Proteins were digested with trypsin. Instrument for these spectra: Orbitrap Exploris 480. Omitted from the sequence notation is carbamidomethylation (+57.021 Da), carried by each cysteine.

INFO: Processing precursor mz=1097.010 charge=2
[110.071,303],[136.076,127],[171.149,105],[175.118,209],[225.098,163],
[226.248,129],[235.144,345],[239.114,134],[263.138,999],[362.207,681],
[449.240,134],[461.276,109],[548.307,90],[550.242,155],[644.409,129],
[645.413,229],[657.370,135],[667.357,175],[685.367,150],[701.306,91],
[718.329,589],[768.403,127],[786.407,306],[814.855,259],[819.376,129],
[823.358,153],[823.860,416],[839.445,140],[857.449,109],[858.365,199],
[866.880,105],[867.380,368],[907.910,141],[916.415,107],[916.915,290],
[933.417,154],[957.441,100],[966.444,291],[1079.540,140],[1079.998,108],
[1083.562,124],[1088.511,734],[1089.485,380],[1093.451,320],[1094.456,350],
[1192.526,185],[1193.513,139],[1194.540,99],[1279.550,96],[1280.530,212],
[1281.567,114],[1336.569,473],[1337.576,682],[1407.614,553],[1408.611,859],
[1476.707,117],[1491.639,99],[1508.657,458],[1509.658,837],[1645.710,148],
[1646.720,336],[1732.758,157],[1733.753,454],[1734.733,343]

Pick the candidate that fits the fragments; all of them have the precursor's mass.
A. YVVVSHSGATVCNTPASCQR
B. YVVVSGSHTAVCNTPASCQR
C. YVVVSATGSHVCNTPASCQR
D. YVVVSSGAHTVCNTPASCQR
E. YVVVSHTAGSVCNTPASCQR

The peptide is YVVVSHTAGSVCNTPASCQR (E). Number of matched b and y ions: 18 for A, 16 for B, 16 for C, 16 for D and 23 for E.

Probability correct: 0.99
Ion assignments: 110.07 -> imm(H) | 136.08 -> imm(Y) | 175.12 -> y1 | 225.10 -> int SH | 235.14 -> a2 | 239.11 -> int HT | 263.14 -> b2 | 362.21 -> b3 | 461.28 -> b4 | 548.31 -> b5 | 550.24 -> y4 | 657.37 -> a6 | 667.36 -> b6-H2O | 685.37 -> b6 | 701.31 -> y6-NH3 | 718.33 -> y6 | 768.40 -> b7-H2O | 786.41 -> b7 | 814.86 -> y15-NH3^2 | 819.38 -> y7 | 823.36 -> y15^2 | 839.45 -> b8-H2O | 857.45 -> b8 | 858.37 -> y16-NH3^2 | 866.88 -> y16^2 | 907.91 -> y17-NH3^2 | 916.42 -> y17^2 | 933.42 -> y8 | 957.44 -> y18-NH3^2 | 1088.51 -> prec-NH3^2 | 1093.45 -> y9 | 1094.46 -> y9 M+1 | 1192.53 -> y10 | 1279.55 -> y11 | 1336.57 -> y12 | 1337.58 -> y12 M+1 | 1407.61 -> y13 | 1408.61 -> y13 M+1 | 1491.64 -> y14-NH3 | 1508.66 -> y14 | 1509.66 -> y14 M+1 | 1645.71 -> y15 | 1732.76 -> y16